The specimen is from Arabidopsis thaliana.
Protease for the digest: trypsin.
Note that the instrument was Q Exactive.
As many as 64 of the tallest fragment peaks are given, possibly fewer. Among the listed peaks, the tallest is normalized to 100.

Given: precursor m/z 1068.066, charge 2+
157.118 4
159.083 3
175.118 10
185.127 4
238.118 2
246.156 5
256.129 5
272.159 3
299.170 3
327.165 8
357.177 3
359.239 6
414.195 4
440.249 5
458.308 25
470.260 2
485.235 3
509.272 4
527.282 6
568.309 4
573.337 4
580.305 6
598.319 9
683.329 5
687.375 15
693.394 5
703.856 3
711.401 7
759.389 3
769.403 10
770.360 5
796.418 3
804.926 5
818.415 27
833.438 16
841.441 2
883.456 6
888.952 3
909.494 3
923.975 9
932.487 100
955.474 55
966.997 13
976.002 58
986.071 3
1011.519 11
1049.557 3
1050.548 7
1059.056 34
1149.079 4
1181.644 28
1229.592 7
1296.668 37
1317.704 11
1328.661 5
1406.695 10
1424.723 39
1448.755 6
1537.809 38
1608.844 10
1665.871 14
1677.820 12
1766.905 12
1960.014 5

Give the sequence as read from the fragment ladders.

The neutral mass calculated from the precursor m/z 1068.066 and charge 2+ is 2134.117 Da.

y ladder as read from the C-terminus, with water plus a proton (19.018) as the base:
y1 175.118: +156.100 = R
y2 246.156: +71.038 = A
y3 359.239: +113.083 = L/I
y4 458.308: +99.069 = V
y5 573.337: +115.029 = D
y6 687.375: +114.038 = N
y7 818.415: +131.040 = M
y8 955.474: +137.059 = H
y10 1181.644: +226.170 = maybe L/I + L/I
y11 1296.668: +115.024 = D
y12 1424.723: +128.055 = Q
y13 1537.809: +113.086 = L/I
y14 1608.844: +71.035 = A
y15 1665.871: +57.027 = G
y16 1766.905: +101.034 = T
How far from the last y ion to MH+? 368.22 = a stretch of undetermined residues

b ions: N-terminus first, starting mass one proton (1.007):
b2 185.127: +184.120 = maybe A + L/I; order not shown
b3 272.159: +87.032 = S
b5 470.260: +198.101 = maybe P + T; order not shown
b6 527.282: +57.022 = G
b7 598.319: +71.037 = A
b8 711.401: +113.082 = L/I
b ion 1317.704: +606.303 = a stretch of undetermined residues
b ion 1448.755: +131.051 = M
b ion 1677.820: +229.065 = maybe D + N; order not shown

Between the cleavages of b 272.159 and y 1766.905, by the precursor mass: 97.07 = P

Combined: [184.120]SPTGALQD[226.170]HMNDVLAR. These steps give only the mass of each gap. Mass does not tell L from I, so L stands for either.

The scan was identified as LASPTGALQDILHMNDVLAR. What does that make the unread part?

The gap of 184.120 is LA, calculated 184.121.
The gap of 226.170 is IL, calculated 226.168.
Its calculated mass is 2134.120 Da, and the precursor gives 2134.117.

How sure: confident, 99%
Peaks accounted for: 175.118 y1 | 185.127 b2 | 238.118 internal ASP-H2O | 246.156 y2 | 256.129 internal ASP | 272.159 b3 | 327.165 internal PTGA | 357.177 internal LQD | 359.239 y3 | 440.249 internal PTGAL | 458.308 y4 | 470.260 b5 | 509.272 b6-H2O | 527.282 b6 | 568.309 internal PTGALQ | 573.337 y5 | 580.305 b7-H2O | 598.319 b7 | 687.375 y6 | 693.394 b8-H2O | 703.856 y12-H2O 2+ | 711.401 b8 | 769.403 y13 2+ | 796.418 y14-NH3 2+ | 804.926 y14 2+ | 818.415 y7 | 833.438 y15 2+ | 888.952 b17 2+ | 923.975 y17-NH3 2+ | 932.487 y17 2+ | 955.474 y8 | 966.997 y18-H2O 2+ | 976.002 y18 2+ | 1011.519 y19 2+ | 1049.557 b11-H2O | 1050.548 b11-NH3 | 1059.056 prec-H2O 2+ | 1181.644 y10 | 1296.668 y11 | 1317.704 b13 | 1424.723 y12 | 1448.755 b14 | 1537.809 y13 | 1608.844 y14 | 1665.871 y15 | 1677.820 b16 | 1766.905 y16